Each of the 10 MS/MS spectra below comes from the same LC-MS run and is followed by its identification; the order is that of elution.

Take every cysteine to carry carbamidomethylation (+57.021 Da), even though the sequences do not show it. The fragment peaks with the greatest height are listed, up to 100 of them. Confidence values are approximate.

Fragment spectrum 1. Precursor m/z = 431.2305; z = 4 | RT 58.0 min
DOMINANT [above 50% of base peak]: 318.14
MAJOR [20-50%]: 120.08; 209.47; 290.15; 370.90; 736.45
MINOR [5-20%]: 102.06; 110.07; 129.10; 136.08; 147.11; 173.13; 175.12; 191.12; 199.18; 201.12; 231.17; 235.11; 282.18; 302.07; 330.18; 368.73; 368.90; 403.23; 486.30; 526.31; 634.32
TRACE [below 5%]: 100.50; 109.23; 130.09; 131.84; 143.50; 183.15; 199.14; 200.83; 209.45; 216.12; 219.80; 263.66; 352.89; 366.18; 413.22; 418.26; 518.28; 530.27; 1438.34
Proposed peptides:
- VEHFSEGTVPLHTLR [0.90]
Theoretical neutral mass: 1720.8897 Da
Bonds covered: 5 of 14
Ions assigned: {"y1": 175.12, "y4": 526.31, "y4²⁺": 263.66, "y6": 736.45, "y6²⁺": 368.73, "y7²⁺": 418.26, "b3": 366.18, "a2": 201.12, "Imm-E": 102.06, "Imm-H": 110.07, "Imm-F": 120.08}

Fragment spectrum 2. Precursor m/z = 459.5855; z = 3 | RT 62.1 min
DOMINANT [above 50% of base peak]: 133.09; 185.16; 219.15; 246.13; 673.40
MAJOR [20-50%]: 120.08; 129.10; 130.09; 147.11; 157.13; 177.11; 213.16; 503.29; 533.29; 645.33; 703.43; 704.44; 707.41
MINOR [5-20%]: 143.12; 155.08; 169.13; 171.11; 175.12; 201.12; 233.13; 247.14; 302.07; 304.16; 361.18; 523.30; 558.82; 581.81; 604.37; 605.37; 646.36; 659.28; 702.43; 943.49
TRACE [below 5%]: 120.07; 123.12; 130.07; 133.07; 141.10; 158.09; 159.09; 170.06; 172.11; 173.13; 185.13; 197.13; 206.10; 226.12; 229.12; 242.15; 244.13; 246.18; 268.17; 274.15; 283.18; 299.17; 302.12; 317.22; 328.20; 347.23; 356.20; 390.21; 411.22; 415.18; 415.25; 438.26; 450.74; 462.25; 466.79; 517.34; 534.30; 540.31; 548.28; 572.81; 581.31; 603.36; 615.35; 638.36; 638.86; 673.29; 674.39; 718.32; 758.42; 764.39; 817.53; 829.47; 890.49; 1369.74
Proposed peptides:
- M[Oxidation]LAGVDKLADTVK [0.90]
Theoretical neutral mass: 1375.7381 Da
Bonds covered: 8 of 12
Ions assigned: {"y1": 147.11, "y2": 246.18, "y3": 347.23, "y4": 462.25, "y5": 533.29, "y10²⁺": 523.30, "y11²⁺": 558.82, "y12²⁺": 615.35, "y1-H2O": 129.10, "y1-NH3": 130.09, "b2-CH4SO": 197.13, "b3-CH4SO": 268.17, "a2": 233.13, "a3": 304.16}

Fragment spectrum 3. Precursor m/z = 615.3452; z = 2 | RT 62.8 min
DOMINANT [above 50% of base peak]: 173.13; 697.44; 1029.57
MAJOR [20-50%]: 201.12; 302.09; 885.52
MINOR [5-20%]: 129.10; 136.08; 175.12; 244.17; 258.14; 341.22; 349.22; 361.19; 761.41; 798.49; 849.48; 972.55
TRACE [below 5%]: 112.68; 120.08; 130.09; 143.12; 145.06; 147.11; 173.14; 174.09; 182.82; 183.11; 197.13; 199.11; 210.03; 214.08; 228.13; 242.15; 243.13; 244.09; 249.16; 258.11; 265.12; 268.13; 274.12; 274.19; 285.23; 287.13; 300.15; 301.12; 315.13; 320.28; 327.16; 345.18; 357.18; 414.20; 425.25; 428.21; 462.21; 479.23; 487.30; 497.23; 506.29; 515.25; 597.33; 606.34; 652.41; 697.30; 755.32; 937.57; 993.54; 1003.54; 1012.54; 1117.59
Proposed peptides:
- SLGSSTPINVVR [0.99]
Theoretical neutral mass: 1228.6776 Da
Bonds covered: 8 of 11
Ions assigned: {"y1": 175.12, "y2": 274.19, "y4": 487.30, "y6": 697.44, "y6²⁺": 349.22, "y7": 798.49, "y8": 885.52, "y9": 972.55, "y10": 1029.57, "b2": 201.12, "b3": 258.14, "b4": 345.18, "y10-NH3": 1012.54, "y10-H2O²⁺": 506.29, "b2-H2O": 183.11, "b5-H2O": 414.20, "b6-H2O": 515.25, "a2": 173.13, "parent-H2O²⁺": 606.34, "internal GS": 145.06, "internal TP": 199.11, "internal IN": 228.13}

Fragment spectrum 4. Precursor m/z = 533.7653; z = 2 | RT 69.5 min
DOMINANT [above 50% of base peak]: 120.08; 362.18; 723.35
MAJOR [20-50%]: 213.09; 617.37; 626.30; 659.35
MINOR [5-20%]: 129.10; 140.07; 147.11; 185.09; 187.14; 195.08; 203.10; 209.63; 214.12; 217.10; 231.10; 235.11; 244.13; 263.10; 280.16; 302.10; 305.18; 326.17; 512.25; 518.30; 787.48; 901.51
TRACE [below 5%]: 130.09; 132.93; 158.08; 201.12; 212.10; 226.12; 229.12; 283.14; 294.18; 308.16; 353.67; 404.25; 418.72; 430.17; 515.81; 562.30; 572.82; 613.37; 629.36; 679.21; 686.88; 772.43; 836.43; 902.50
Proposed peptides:
- ETLPNAM[Oxidation]FK [0.99]
Theoretical neutral mass: 1065.5165 Da
Bonds covered: 6 of 8
Ions assigned: {"y1": 147.11, "y2": 294.18, "y4": 512.25, "y5": 626.30, "y6": 723.35, "y6²⁺": 362.18, "y7": 836.43, "y7²⁺": 418.72, "b2": 231.10, "y1-H2O": 129.10, "y1-NH3": 130.09, "y5-CH4SO": 562.30, "y6-CH4SO": 659.35, "y6-NH3²⁺": 353.67, "y7-CH4SO": 772.43, "b2-H2O": 213.09, "b3-H2O": 326.17, "a2": 203.10, "internal PN": 212.10, "internal PNA": 283.14, "internal PNAM[Oxidation]": 430.17, "Imm-F": 120.08}

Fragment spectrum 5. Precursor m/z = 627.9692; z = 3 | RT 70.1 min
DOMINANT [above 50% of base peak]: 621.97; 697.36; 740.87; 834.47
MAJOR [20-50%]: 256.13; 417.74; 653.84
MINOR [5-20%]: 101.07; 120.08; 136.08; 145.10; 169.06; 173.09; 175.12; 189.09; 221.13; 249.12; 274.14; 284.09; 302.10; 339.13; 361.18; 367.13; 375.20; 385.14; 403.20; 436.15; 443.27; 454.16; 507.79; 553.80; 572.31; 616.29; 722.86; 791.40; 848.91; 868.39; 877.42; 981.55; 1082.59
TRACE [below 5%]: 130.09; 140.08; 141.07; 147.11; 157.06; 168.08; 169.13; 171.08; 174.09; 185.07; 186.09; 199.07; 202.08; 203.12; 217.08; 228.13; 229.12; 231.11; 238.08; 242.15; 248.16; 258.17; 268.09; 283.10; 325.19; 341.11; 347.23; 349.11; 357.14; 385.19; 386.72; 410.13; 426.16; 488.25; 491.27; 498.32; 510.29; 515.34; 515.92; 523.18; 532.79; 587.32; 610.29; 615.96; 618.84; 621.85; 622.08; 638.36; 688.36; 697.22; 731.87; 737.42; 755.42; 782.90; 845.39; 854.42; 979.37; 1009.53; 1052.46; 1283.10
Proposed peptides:
- QGDTSSYEEIQEAIRR [0.99]
Theoretical neutral mass: 1880.8864 Da
Bonds covered: 12 of 15
Ions assigned: {"y1": 175.12, "y4": 515.34, "y4²⁺": 258.17, "y6²⁺": 386.72, "y7²⁺": 443.27, "y8²⁺": 507.79, "y9²⁺": 572.31, "y10²⁺": 653.84, "y11²⁺": 697.36, "y12²⁺": 740.87, "y13²⁺": 791.40, "y14²⁺": 848.91, "y15²⁺": 877.42, "b2": 186.09, "y4-NH3": 498.32, "y6-NH3": 755.42, "y11-H2O²⁺": 688.36, "y12-H2O²⁺": 731.87, "b2-H2O": 168.08, "b2-NH3": 169.06, "b3-H2O": 283.10, "b3-NH3": 284.09, "b4-NH3": 385.14, "b9-H2O": 979.37, "b15-H2O²⁺": 845.39, "a1": 101.07, "parent-H2O³⁺": 621.97, "internal TS-H2O": 171.08, "internal TS": 189.09, "internal DT-H2O": 199.07, "internal DT": 217.08, "internal IQ": 242.15, "Imm-Y": 136.08}
Likely interfering peptide: TATFPVQYVTK, 2+, precursor 627.84. Ions: y1 147.11, b2 173.09, y2 248.16, b3 274.14, y3 347.23, y4 510.29, y6 737.42, y7 834.47, y8 981.55, y9 1082.59

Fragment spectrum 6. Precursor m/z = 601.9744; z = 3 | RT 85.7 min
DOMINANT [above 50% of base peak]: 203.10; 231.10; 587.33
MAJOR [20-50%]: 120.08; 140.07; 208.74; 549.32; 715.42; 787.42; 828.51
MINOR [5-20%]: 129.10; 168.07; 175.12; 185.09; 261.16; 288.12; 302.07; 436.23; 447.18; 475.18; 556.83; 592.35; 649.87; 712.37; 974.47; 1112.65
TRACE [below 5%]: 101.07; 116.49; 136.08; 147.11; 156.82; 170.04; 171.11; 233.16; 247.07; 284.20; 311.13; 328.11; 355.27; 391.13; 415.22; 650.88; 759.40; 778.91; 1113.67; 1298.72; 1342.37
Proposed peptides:
- TEGSMDAGNLLKPMLAR [0.99]
Theoretical neutral mass: 1802.9019 Da
Bonds covered: 9 of 16
Ions assigned: {"y1": 175.12, "y5": 587.33, "y6": 715.42, "y7": 828.51, "y10": 1112.65, "y10²⁺": 556.83, "y11²⁺": 592.35, "y12": 1298.72, "y12²⁺": 649.87, "y15²⁺": 787.42, "b2": 231.10, "b3": 288.12, "y15-NH3²⁺": 778.91, "a2": 203.10, "internal MD": 247.07, "internal LLK": 355.27}
Likely interfering peptide: ETDFYLFNR, 2+, precursor 602.79. Ions: y3 436.23, y4 549.32, y5 712.37, y7 974.47

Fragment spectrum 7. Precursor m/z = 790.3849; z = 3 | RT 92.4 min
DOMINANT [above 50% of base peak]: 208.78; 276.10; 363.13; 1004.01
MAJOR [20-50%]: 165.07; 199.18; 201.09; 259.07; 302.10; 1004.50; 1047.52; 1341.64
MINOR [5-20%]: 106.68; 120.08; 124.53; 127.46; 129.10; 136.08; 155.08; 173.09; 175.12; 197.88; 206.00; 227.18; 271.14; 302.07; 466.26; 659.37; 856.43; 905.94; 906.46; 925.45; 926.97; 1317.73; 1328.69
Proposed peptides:
- M[Oxidation]QSPVVEQLSEEMGDKVTFAK [0.90]
Theoretical neutral mass: 2368.1290 Da
Bonds covered: 6 of 20
Ions assigned: {"y4": 466.26, "y12": 1341.64, "y15²⁺": 856.43, "y16²⁺": 905.94, "y18²⁺": 1004.01, "y19²⁺": 1047.52, "b2": 276.10, "b3": 363.13, "y1-H2O": 129.10, "b2-NH3": 259.07, "Imm-F": 120.08}

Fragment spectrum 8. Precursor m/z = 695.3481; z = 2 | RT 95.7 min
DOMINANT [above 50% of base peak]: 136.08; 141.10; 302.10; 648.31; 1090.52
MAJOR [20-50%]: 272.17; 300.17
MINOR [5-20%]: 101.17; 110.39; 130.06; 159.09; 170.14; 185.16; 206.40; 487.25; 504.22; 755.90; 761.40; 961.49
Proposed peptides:
- IWEEAIPCLMK [0.90]
Theoretical neutral mass: 1388.6832 Da
Bonds covered: 4 of 10
Ions assigned: {"y5": 648.31, "y6": 761.40, "y8": 961.49, "y9": 1090.52, "b2": 300.17, "a2": 272.17, "Imm-W": 159.09}

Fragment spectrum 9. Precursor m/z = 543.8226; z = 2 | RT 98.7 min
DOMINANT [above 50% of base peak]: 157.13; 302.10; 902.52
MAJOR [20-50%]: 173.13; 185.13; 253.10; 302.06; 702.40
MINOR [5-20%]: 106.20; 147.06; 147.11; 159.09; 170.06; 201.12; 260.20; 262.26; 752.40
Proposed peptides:
- ALSILDDVIK [0.90]
Theoretical neutral mass: 1085.6332 Da
Bonds covered: 4 of 9
Ions assigned: {"y1": 147.11, "y2": 260.20, "y6": 702.40, "y8": 902.52, "b2": 185.13, "a2": 157.13, "internal LS-CO": 173.13, "internal LS": 201.12}

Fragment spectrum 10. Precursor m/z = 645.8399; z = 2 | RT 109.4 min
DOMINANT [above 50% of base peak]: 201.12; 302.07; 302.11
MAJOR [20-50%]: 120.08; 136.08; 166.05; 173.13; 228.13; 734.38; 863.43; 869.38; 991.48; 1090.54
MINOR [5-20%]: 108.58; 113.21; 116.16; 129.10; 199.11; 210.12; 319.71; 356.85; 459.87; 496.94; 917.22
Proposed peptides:
- SLVQEMLDLSR [0.90]
Theoretical neutral mass: 1289.6649 Da
Bonds covered: 4 of 10
Ions assigned: {"y6": 734.38, "y7": 863.43, "y8": 991.48, "y9": 1090.54, "b2": 201.12, "a2": 173.13}

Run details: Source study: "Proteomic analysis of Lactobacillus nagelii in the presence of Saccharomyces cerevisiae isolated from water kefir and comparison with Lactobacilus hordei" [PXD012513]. The sample: organism: Liquorilactobacillus hordei; strain: TMW 1.1822; material: whole culture cells; treatment: none (single culture); time: 10 hour; medium: water kefir medium. The peptides result from digestion with trypsin. Setup: Q Exactive HF, HCD.